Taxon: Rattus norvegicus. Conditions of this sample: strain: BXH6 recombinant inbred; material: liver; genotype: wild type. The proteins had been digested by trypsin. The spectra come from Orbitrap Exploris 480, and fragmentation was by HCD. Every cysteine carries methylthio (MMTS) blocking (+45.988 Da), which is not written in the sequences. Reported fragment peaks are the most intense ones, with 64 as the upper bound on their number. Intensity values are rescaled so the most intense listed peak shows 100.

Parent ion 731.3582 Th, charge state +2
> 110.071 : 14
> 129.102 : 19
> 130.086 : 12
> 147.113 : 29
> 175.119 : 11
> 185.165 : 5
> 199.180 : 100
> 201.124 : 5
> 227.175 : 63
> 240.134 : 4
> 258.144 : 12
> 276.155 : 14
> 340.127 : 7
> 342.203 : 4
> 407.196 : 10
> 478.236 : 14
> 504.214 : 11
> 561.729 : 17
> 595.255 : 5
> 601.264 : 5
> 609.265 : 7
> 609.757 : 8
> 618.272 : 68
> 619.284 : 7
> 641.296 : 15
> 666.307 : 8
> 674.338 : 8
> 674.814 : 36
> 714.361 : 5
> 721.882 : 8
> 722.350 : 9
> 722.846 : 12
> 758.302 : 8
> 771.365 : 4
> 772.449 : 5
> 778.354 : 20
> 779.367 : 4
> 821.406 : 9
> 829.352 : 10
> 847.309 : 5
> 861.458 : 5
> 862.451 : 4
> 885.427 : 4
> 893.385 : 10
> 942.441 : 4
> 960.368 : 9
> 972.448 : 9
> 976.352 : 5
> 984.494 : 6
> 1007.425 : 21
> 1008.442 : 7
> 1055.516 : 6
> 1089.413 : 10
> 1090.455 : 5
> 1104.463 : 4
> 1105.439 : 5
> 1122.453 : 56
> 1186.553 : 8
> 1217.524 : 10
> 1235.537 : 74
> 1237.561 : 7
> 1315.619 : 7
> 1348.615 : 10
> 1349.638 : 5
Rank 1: ILLDNDHYAMEK (0.99)
Modifications: none
Calculated mass: 1460.6970 Da
Matched intensity: 76%
Bonds covered: 11 of 11
Source protein: Lon protease homolog 2, peroxisomal (Lonp2, Q3MIB4)
Protein positions: 337-348
Organism: Rattus norvegicus
Order taken from the database: none
Annotated peaks:
110.071	immonium H
129.102	y1-H2O
130.086	y1-NH3
147.113	y1
199.180	a2
227.175	b2
258.144	y2-H2O
276.155	y2
342.203	int. LLD
407.196	y3
478.236	y4
504.214	y8^2
561.729	y9^2
609.265	y10-H2O^2
609.757	y10-NH3^2
618.272	y10^2
641.296	y5
674.814	y11^2
722.350	precursor-H2O^2
722.846	precursor-NH3^2
778.354	y6
893.385	y7
1007.425	y8
1055.516	b9
1122.453	y9
1186.553	b10
1217.524	y10-H2O
1235.537	y10
1348.615	y11